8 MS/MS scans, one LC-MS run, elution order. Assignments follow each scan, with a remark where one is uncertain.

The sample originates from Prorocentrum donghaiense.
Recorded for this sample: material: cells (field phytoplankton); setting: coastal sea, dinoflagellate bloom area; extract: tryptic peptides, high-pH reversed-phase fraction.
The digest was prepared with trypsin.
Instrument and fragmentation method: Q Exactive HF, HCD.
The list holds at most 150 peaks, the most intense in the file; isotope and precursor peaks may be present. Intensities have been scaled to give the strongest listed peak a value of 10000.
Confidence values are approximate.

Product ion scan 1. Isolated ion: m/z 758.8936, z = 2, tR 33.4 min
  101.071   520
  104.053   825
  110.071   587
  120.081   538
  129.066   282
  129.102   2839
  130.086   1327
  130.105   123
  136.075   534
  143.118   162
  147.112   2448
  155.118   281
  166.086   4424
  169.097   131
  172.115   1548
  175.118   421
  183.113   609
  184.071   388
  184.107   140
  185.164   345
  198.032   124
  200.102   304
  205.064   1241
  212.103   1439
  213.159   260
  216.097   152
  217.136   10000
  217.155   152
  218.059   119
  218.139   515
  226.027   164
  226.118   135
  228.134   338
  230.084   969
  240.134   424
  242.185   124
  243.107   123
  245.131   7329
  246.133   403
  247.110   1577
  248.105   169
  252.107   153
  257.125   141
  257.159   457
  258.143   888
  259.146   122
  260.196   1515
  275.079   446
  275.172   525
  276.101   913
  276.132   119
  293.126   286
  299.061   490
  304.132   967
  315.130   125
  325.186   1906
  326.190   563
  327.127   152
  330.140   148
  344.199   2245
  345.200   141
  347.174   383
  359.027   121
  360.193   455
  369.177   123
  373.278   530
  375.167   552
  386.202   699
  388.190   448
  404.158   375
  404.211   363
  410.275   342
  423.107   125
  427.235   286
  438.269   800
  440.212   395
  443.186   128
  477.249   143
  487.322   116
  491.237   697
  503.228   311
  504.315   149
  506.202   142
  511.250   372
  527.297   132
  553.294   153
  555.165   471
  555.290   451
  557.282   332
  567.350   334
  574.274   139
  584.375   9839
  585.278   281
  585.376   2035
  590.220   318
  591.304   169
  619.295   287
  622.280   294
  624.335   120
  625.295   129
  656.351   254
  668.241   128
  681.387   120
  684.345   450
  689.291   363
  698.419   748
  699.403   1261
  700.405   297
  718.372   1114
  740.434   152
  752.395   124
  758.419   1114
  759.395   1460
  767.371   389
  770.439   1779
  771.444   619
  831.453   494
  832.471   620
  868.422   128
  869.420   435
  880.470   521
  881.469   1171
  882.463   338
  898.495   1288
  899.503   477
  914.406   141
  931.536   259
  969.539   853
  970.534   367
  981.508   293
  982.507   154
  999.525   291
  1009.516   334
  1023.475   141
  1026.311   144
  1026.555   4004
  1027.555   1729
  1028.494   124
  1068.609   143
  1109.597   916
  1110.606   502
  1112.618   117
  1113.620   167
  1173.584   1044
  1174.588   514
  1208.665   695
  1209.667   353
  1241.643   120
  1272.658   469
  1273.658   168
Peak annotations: 147.112 y1 +K; 260.196 y2 +L; 373.278 y3 +L; 487.322 y4 +N; 584.375 y5 +P; 699.403 y6 +D; 770.439 y7 +A; 898.495 y8 +Q; 969.539 y9 +A; 1026.555 y10 +G; 1173.584 y11 +M[Oxidation]; 1272.658 y12 +V; 245.131 b2 +MI; 344.199 b3 +V; 491.237 b4 +M[Oxidation]; 619.295 b6 +GA; 129.102 y1-18; 130.086 y1-17; 242.185 y2-18; 567.350 y5-17; 681.387 y6-18; 881.469 y8-17; 1109.597 y11-64; 1208.665 y12-64; 427.235 b4-64; 869.420 b9-64; 217.136 a2; 129.066 internal GA; 184.107 internal PN-28; 185.164 internal IV-28; 200.102 internal AQ; 205.064 internal M[Oxidation]G; 212.103 internal PN; 213.159 internal IV; 228.134 internal NL; 247.110 internal VM[Oxidation]; 257.125 internal GAQ; 276.101 internal M[Oxidation]GA; 304.132 internal VM[Oxidation]G; 315.130 internal QAD; 325.186 internal PNL; 327.127 internal DPN; 360.193 internal IVM[Oxidation]; 375.167 internal VM[Oxidation]GA; 404.158 internal M[Oxidation]GAQ; 438.269 internal PNLL; 440.212 internal DPNL; 101.071 imm(Q); 104.053 imm(M); 130.105 y1-18+i; 218.139 a2+i; 246.133 b2+i; 326.190 internal PNL+i; 345.200 b3+i; 585.376 y5+i; 700.405 y6+i; 771.444 y7+i; 899.503 y8+i; 970.534 y9+i; 1027.555 y10+i; 1110.606 y11-64+i; 1174.588 y11+i; 1209.667 y12-64+i; 1273.658 y12+i
Call: MIVM[Oxidation]GAQADPNLLK
Probability: 75%

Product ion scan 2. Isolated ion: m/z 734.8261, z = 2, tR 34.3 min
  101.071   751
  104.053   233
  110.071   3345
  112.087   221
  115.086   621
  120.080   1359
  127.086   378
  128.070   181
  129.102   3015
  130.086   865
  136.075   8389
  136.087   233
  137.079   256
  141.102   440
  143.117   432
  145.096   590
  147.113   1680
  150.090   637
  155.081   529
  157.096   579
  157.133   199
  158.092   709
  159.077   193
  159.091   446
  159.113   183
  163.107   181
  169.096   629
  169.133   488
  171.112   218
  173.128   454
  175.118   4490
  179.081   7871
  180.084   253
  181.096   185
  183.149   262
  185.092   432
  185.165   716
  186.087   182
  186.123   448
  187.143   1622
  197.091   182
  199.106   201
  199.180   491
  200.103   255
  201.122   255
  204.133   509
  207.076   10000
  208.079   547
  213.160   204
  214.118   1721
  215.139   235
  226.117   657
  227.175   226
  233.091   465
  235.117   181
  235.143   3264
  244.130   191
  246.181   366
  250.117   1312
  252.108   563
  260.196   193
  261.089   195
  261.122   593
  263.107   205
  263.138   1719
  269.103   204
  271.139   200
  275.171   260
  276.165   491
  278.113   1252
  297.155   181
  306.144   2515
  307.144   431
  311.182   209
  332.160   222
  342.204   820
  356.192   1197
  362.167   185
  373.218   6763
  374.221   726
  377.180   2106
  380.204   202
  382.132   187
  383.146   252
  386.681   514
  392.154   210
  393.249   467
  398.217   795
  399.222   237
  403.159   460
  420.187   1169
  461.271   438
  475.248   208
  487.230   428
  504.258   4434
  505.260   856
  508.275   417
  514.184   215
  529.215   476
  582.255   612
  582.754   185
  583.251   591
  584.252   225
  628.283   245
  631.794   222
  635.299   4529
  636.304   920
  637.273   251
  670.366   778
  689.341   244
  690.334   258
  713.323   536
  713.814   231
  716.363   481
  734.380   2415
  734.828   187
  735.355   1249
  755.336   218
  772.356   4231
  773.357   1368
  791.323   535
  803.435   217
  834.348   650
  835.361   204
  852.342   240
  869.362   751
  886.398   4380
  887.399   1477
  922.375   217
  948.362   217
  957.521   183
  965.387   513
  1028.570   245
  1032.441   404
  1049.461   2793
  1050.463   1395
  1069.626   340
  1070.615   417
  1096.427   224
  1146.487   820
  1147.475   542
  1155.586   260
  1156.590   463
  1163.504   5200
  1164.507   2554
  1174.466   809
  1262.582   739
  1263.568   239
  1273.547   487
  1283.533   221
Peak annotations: 175.118 y1 +R; 276.165 y2 +T; 373.218 y3 +P; 504.258 y4 +M; 635.299 y5 +M; 772.356 y6 +H; 386.681 y6^2; 886.398 y7 +N; 1049.461 y8 +Y; 1163.504 y9 +N; 582.255 y9^2; 1262.582 y10 +V; 631.794 y10^2; 207.076 b1 +[Carbamyl]-Y; 306.144 b2 +V; 420.187 b3 +N; 583.251 b4 +Y; 834.348 b6 +NH; 965.387 b7 +M; 1096.427 b8 +M; 158.092 y1-17; 356.192 y3-17; 487.230 y4-17; 755.336 y6-17; 1032.441 y8-17; 1146.487 y9-17; 403.159 b3-17; 948.362 b7-17; 179.081 a1; 734.828 prec^2; 171.112 internal PT-28; 181.096 internal PT-18; 186.123 internal VN-28; 199.106 internal PT; 214.118 internal VN; 250.117 internal NY-28; 252.108 internal NH; 269.103 internal HM; 278.113 internal NY; 377.180 internal VNY; 383.146 internal NHM; 392.154 internal NYN; 529.215 internal NYNH; 104.053 imm(M); 110.071 imm(H); 112.087 imm(R-17); 136.075 imm(Y); 137.079 imm(Y)+i; 180.084 a1+i; 208.079 b1+i; 307.144 b2+i; 374.221 y3+i; 505.260 y4+i; 582.754 y9^2+i; 584.252 b4+i; 636.304 y5+i; 773.357 y6+i; 887.399 y7+i; 1050.463 y8+i; 1164.507 y9+i
Call: [Carbamyl]-YVNYNHMMPTR
Probability: 90%
Backbone bonds with an ion: 10 of 10 | Order not shown by the fragments: none

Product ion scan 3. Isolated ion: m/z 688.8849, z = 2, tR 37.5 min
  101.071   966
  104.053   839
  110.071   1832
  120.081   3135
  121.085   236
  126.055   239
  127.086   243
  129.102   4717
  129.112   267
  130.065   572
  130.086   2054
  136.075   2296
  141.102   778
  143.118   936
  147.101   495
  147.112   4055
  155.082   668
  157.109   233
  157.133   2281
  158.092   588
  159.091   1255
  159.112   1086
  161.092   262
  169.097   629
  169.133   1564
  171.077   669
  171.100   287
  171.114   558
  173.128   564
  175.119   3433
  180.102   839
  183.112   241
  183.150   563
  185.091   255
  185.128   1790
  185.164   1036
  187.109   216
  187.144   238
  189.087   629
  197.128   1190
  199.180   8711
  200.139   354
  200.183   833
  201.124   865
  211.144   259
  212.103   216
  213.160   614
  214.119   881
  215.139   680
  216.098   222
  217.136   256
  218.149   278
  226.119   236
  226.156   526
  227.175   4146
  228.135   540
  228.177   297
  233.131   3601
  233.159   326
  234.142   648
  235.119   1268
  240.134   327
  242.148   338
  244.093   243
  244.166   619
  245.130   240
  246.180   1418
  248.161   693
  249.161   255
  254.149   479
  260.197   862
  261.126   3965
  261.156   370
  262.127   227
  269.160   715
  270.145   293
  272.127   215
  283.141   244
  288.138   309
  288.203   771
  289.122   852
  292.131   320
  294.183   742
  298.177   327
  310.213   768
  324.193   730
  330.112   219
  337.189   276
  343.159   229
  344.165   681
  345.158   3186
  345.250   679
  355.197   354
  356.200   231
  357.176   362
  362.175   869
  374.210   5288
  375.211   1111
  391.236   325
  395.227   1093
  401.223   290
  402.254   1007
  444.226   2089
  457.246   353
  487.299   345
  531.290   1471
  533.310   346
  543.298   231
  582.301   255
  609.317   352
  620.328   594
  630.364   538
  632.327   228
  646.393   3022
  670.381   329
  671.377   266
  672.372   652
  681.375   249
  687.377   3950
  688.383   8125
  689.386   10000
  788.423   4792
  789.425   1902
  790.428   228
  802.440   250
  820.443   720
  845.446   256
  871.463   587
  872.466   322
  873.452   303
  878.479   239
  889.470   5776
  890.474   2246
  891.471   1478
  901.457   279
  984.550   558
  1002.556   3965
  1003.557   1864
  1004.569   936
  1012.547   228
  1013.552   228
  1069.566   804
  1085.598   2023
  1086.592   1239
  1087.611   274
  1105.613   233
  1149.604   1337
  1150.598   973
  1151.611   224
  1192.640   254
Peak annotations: 175.119 y1 +R; 288.203 y2 +I; 531.290 y4 +EN; 630.364 y5 +V; 788.423 y7 +TG; 889.470 y8 +T; 1002.556 y9 +L; 1149.604 y10 +M[Oxidation]; 227.175 b2 +LI; 374.210 b3 +M[Oxidation]; 487.299 b4 +L; 157.109 y1-18; 158.092 y1-17; 871.463 y8-18; 984.550 y9-18; 1085.598 y10-64; 310.213 b3-64; 199.180 a2; 688.383 prec^2; 343.159 internal VEN; 344.165 internal M[Oxidation]LT-18; 357.176 internal ENI; 362.175 internal M[Oxidation]LT; 104.053 imm(M); 129.112 imm(R); 200.183 a2+i; 228.177 b2+i; 375.211 b3+i; 789.425 y7+i; 790.428 y7+2i; 872.466 y8-18+i; 890.474 y8+i; 891.471 y8+2i; 1003.557 y9+i; 1004.569 y9+2i; 1086.592 y10-64+i; 1150.598 y10+i; 1151.611 y10+2i
Call: LIM[Oxidation]LTTGVENIR with an M+1 precursor
Probability: 99%
Backbone bonds with an ion: 8 of 11 | From protein: Aminoacyl-tRNA synthetase class II (D/K/N) domain-containing protein (PCOR1329_LOCUS16613, A0ABN9R0S3) | Order not shown by the fragments: T6-G7, E9-N10

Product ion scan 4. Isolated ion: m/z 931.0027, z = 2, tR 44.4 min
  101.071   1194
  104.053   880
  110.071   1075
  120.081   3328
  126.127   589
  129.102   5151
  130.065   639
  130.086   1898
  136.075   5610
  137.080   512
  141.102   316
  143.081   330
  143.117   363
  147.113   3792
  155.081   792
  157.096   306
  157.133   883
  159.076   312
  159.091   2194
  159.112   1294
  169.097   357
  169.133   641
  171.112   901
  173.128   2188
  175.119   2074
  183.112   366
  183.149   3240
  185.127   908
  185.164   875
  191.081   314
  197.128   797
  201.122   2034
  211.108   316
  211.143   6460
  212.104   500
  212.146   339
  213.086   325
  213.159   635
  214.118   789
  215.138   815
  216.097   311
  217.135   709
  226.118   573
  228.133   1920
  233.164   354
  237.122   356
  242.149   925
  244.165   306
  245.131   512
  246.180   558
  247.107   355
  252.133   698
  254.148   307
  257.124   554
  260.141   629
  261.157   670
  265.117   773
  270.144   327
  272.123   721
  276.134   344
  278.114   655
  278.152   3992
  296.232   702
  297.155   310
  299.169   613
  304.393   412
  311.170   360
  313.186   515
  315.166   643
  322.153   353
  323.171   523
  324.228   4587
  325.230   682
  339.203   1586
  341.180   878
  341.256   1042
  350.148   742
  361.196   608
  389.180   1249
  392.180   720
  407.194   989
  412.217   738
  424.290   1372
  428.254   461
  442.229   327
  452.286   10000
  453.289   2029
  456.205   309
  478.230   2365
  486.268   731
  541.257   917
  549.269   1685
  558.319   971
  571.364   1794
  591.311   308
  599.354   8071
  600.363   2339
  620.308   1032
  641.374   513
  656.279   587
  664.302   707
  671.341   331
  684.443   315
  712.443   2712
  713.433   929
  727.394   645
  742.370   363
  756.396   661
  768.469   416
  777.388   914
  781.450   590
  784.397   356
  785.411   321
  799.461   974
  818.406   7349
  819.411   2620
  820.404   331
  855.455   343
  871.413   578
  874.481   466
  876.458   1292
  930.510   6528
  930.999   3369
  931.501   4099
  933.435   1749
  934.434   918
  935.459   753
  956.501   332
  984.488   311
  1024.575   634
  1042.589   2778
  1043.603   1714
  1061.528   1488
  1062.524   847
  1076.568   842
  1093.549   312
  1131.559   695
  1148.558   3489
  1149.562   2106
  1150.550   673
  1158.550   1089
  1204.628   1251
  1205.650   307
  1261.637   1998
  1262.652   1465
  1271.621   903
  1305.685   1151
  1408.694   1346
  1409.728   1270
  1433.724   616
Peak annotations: 175.119 y1 +R; 361.196 y2 +W; 664.302 y5 +SSE; 777.388 y6 +L; 876.458 y7 +V; 1076.568 y9 +SI; 1204.628 y11 +GA; 1305.685 y12 +T; 1433.724 y13 +Q; 201.122 b2 +SI; 428.254 b4 +VQ; 785.411 b8; 486.268 y8-18^2; 183.112 b2-18; 173.128 a2; 101.071 imm(Q); 159.091 imm(W)
Call: SIVQQTGASIVLSSEWR
Probability: 85%
Backbone bonds with an ion: 10 of 16 | From protein: Uncharacterized protein (PCOR1329_LOCUS42391, A0ABN9TX52) | Order not shown by the fragments: S1-I2, V3-Q4, G7-A8, S9-I10, S13-E15

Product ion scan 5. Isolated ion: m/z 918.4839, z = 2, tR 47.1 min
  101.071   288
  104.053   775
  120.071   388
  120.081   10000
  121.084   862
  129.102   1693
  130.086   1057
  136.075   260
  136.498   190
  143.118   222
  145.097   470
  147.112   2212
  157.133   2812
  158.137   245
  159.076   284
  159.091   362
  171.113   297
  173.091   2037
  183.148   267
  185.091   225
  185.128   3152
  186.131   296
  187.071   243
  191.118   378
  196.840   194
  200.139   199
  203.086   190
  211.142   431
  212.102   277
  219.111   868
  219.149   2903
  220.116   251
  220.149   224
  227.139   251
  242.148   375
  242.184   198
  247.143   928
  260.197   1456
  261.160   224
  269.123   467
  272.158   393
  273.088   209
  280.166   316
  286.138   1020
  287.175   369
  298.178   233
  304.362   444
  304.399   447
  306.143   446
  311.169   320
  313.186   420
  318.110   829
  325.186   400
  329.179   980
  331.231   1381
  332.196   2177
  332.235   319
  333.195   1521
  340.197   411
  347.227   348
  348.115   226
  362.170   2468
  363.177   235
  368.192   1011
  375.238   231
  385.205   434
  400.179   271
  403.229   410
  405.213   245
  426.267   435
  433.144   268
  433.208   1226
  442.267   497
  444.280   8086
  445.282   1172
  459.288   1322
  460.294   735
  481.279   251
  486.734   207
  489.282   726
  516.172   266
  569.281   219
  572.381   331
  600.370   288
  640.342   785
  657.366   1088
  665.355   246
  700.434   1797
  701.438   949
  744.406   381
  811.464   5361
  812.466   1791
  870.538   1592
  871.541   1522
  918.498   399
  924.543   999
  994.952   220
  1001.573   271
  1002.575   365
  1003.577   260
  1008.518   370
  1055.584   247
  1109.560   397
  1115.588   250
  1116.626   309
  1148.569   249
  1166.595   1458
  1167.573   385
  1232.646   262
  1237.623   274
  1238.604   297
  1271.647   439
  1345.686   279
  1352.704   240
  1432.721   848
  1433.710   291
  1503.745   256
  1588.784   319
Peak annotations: 147.112 y1 +K; 260.197 y2 +L; 347.227 y3 +S; 444.280 y4 +P; 600.370 y6 +GV; 811.464 y8 +PN; 924.543 y9 +I; 247.143 b2 +FV; 362.170 b3 +D; 433.208 b4 +A; 129.102 y1-18; 130.086 y1-17; 242.184 y2-18; 426.267 y4-18; 219.149 a2; 405.213 a4; 159.076 internal DA-28; 183.148 internal IP-28; 185.091 internal PS; 187.071 internal DA; 211.142 internal IP; 212.102 internal PN; 269.123 internal PNG; 280.166 internal PSL-18; 286.138 internal VDA; 298.178 internal PSL; 325.186 internal IPN; 368.192 internal PNGV; 104.053 imm(M); 120.081 imm(F); 121.084 imm(F)+i; 363.177 b3+i; 445.282 y4+i; 812.466 y8+i
Call: FVDAM[Oxidation]DTLIPNGVPSLK with an M+3 precursor
Probability: 99%
Backbone bonds with an ion: 10 of 16 | From protein: UTP--glucose-1-phosphate uridylyltransferase (PCOR1329_LOCUS24162, A0ABN9RVS9) | Order not shown by the fragments: F1-V2, M5-L8, P10-N11, G12-V13

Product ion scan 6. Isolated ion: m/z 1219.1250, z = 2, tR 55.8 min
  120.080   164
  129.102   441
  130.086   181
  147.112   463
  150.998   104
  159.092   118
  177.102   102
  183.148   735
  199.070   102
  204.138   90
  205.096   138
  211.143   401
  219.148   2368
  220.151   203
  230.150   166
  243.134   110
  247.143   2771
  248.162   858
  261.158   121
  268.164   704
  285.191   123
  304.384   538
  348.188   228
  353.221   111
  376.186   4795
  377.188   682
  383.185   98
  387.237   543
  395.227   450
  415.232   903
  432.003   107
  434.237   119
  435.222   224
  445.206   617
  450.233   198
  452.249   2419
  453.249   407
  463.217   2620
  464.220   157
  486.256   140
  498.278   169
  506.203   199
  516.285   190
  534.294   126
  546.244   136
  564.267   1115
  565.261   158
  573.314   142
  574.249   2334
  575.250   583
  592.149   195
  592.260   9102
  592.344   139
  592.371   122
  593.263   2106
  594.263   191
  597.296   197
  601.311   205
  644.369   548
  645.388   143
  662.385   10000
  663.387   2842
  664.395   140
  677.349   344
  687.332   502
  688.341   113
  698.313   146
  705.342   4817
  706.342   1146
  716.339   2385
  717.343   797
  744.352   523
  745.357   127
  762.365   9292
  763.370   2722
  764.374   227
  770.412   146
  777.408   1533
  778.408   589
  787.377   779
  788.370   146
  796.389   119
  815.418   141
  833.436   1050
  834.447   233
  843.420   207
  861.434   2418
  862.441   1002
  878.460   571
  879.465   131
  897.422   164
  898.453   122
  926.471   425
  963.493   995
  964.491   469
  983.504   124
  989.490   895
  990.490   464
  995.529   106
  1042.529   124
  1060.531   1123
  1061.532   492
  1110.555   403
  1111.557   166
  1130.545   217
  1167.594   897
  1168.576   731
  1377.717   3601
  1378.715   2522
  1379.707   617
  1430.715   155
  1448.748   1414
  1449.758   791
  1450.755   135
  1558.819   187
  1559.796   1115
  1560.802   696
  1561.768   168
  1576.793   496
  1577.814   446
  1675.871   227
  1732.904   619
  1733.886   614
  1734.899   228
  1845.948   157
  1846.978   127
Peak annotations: no ion series assigned
Call: not identified

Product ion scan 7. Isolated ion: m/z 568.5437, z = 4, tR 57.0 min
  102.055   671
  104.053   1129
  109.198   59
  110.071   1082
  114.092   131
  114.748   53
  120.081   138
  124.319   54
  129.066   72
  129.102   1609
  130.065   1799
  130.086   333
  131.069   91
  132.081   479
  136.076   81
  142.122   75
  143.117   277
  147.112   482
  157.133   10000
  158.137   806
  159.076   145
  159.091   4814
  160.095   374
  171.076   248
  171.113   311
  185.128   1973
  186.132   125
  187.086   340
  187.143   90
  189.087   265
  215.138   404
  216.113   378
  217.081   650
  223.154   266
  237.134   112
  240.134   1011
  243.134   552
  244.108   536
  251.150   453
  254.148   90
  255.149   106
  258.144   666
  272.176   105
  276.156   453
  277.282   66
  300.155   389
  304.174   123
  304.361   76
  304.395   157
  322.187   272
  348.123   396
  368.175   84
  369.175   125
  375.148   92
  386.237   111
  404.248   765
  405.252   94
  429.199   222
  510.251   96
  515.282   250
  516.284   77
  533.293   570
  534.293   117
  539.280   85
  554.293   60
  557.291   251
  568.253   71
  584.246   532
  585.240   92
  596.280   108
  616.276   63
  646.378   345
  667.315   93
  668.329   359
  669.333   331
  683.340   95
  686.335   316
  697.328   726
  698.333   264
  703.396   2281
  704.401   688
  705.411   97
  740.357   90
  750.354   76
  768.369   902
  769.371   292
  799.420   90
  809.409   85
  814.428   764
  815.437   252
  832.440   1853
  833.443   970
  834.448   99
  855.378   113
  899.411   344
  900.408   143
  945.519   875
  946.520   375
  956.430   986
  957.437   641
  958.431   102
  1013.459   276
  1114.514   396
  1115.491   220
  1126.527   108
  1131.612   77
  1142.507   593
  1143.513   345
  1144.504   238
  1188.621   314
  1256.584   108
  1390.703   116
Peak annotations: no ion series assigned
Call: unknown

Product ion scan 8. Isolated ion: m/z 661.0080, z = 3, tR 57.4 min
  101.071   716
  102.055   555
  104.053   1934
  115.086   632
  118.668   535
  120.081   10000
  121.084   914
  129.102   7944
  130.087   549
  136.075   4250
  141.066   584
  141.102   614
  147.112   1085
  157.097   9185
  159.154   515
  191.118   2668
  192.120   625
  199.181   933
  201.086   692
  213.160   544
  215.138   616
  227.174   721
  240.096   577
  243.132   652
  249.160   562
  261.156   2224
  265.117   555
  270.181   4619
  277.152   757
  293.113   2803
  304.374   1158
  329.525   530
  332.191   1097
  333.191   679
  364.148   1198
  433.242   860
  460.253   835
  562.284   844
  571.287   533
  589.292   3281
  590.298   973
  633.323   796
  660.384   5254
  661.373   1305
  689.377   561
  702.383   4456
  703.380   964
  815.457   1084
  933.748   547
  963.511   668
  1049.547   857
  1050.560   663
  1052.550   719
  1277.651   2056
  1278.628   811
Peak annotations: 147.112 y1 +K; 261.156 y3 +GG; 332.191 y4 +A; 460.253 y5 +Q; 589.292 y6 +E; 702.383 y7 +L; 815.457 y8 +L; 1049.547 y10 +SF; 1277.651 y12 +PM; 157.097 b1 +[Carbamyl]-L; 270.181 b2 +L; 433.242 b3 +Y; 562.284 b4 +E; 633.323 b5 +A; 130.087 y1-17; 571.287 y6-18; 129.102 a1; 199.181 internal LL-28; 201.086 internal EA; 215.138 internal LE-28; 227.174 internal LL; 243.132 internal LE; 249.160 internal LY-28; 265.117 internal YE-28; 277.152 internal LY; 293.113 internal YE; 364.148 internal YEA; 101.071 imm(Q); 102.055 imm(E); 104.053 imm(M); 120.081 imm(F); 136.075 imm(Y); 121.084 imm(F)+i; 590.298 y6+i; 703.380 y7+i; 1050.560 y10+i
Call: [Carbamyl]-LLYEAAPMSFLLEQAGGK
Probability: 90%
Backbone bonds with an ion: 14 of 17 | From protein: D-fructose-1,6-bisphosphate 1-phosphohydrolase (PCOR1329_LOCUS15408, A0ABN9QVU0) | Order not shown by the fragments: P7-M8, S9-F10